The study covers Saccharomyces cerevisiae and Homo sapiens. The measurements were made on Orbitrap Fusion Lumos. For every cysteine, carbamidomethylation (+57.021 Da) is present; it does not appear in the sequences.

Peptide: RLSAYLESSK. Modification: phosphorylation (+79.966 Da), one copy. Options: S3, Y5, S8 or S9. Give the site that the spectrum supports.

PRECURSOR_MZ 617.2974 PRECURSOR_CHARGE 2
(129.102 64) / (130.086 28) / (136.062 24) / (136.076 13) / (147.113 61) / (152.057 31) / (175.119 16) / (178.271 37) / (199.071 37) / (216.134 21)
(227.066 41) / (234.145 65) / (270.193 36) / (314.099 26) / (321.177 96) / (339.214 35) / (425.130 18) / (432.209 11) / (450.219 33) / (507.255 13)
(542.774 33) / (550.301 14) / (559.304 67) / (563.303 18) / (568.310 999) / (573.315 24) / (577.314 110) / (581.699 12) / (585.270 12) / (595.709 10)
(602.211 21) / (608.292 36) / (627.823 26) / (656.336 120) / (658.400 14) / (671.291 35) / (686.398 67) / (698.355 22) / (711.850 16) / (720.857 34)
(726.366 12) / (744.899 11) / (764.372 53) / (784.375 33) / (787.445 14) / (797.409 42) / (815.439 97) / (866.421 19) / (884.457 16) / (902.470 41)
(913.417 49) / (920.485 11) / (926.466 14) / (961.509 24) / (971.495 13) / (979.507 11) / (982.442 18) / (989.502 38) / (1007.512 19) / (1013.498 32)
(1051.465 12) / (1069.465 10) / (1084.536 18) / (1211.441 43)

The site of modification is S3; the peptide is RLS(ph)AYLESSK. The site that agrees with y6 at 726.366 and y7 at 797.409 is S3 and not Y5. Putting the modification on S3 matches y3 at 321.177, y7 at 797.409 and b7 at 913.417; putting it on S8 does not. Checked against y2 at 234.145, y3 at 321.177 and b7 at 913.417: S3 fits, no fit for S9.

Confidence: confident
Matched peaks:
m/z 147.113: y1
m/z 234.145: y2
m/z 321.177: y3
m/z 450.219: y4
m/z 563.303: y5
m/z 726.366: y6
m/z 797.409: y7
m/z 270.193: b2
m/z 671.291: b5
m/z 784.375: b6
m/z 913.417: b7
m/z 129.102: y1-H2O
m/z 130.086: y1-NH3
m/z 216.134: y2-H2O
m/z 432.209: y4-H2O
m/z 866.421: y8-H3PO4
m/z 979.507: y9-H3PO4
m/z 339.214: b3-H3PO4
m/z 573.315: b5-H3PO4
m/z 686.398: b6-H3PO4
m/z 815.439: b7-H3PO4
m/z 902.470: b8-H3PO4
m/z 982.442: b8-H2O
m/z 989.502: b9-H3PO4
m/z 1069.465: b9-H2O
m/z 568.310: precursor-H3PO4^2
m/z 608.292: precursor-H2O^2
m/z 136.076: Imm-Y